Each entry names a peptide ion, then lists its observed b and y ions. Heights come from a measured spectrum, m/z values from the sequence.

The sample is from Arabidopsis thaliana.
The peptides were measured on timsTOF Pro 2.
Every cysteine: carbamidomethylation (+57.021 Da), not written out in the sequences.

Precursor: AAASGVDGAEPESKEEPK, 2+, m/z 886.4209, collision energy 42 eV
373.208 709 <y3>
457.241 999 <b6>
572.267 888 <b7>
700.326 828 <b9>
943.473 427 <y8>
1072.516 675 <y9>
1200.574 487 <y11>
1315.601 529 <y12>

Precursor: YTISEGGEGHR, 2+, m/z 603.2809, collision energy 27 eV
369.199 749 <y3>
555.263 774 <y5>
612.285 466 <y6>
741.327 649 <y7>
828.359 999 <y8>
941.444 949 <y9>

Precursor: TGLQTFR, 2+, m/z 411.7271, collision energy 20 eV
322.187 999 <y2>
423.235 850 <y3>
551.294 581 <y4>
664.378 510 <y5>
721.399 503 <y6>

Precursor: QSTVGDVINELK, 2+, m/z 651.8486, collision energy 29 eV
216.098 590 <b2>
503.282 644 <y4>
715.435 126 <y6>
830.462 752 <y7>
887.483 638 <y8>
986.552 999 <y9>

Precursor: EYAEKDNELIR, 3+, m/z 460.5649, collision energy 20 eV
288.203 999 <y2>
401.287 195 <y3>
444.251 551 <y7++>
508.772 812 <y8++>
530.330 394 <y4>
544.291 719 <y9++>
644.373 578 <y5>

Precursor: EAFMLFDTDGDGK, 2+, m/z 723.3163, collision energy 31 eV
348.155 617 <b3>
491.210 617 <y5>
592.257 680 <y6>
592.280 691 <b5>
707.284 839 <y7>
854.353 967 <y8>
854.375 999 <b7>
967.437 298 <y9>
1098.477 553 <y10>
1245.546 404 <y11>

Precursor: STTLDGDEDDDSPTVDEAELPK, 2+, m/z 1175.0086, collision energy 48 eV
244.166 877 <y2>
290.135 999 <b3>
357.250 564 <y3>
486.292 472 <y4>
518.246 490 <b5>
557.329 705 <y5>
575.267 527 <b6>
690.294 490 <b7>
801.399 490 <y7>
934.364 423 <b9>
1098.568 441 <y10>
1164.417 435 <b11>
1185.600 306 <y11>
1251.450 380 <b12>
1348.502 349 <b13>
1530.681 374 <y14>
1548.618 61 <b15>
1663.645 386 <b16>

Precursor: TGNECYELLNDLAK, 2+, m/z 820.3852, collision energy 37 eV
331.234 999 <y3>
402.162 790 <b4>
560.304 862 <y5>
562.193 814 <b5>
673.388 774 <y6>
725.256 532 <b6>
786.472 685 <y7>
915.515 596 <y8>
1078.578 628 <y9>
1238.609 314 <y10>

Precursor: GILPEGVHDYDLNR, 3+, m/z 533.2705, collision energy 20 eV
284.197 586 <b3>
402.246 939 <y3>
517.273 766 <y4>
609.281 992 <y10++>
657.807 999 <y11++>
680.336 894 <y5>
714.349 736 <y12++>
932.422 413 <y7>
1217.555 466 <y10>

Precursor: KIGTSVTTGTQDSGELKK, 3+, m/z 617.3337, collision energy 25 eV
388.711 654 <y7++>
531.775 746 <y10++>
574.356 668 <y5>
586.356 718 <b6>
595.307 774 <b12++>
632.823 999 <y12++>
661.388 274 <y6>
788.451 774 <b8>
845.473 676 <b9>
861.449 964 <y17++>
904.473 781 <y8>
946.520 429 <b10>
1163.590 520 <y11>

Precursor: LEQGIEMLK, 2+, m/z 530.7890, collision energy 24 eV
391.237 999 <y3>
520.280 859 <y4>
633.364 561 <y5>
690.385 528 <y6>
818.444 603 <y7>
947.487 603 <y8>

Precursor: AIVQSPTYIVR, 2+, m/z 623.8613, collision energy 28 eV
274.187 999 <y2>
499.287 672 <b5>
748.435 509 <y6>
835.467 618 <y7>
963.526 612 <y8>
1062.594 369 <y9>

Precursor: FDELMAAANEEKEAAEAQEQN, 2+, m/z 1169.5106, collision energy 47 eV
390.162 551 <y3>
392.145 698 <b3>
518.221 999 <y4>
589.258 844 <y5>
636.270 164 <b5>
707.307 422 <b6>
718.300 672 <y6>
789.337 680 <y7>
849.381 810 <b8>
1092.467 474 <b10>

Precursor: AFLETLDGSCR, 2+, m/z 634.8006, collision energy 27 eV
461.239 978 <b4>
479.203 687 <y4>
594.230 989 <y5>
707.314 395 <y6>
790.398 999 <b7>
808.362 843 <y7>
937.404 770 <y8>
1050.488 364 <y9>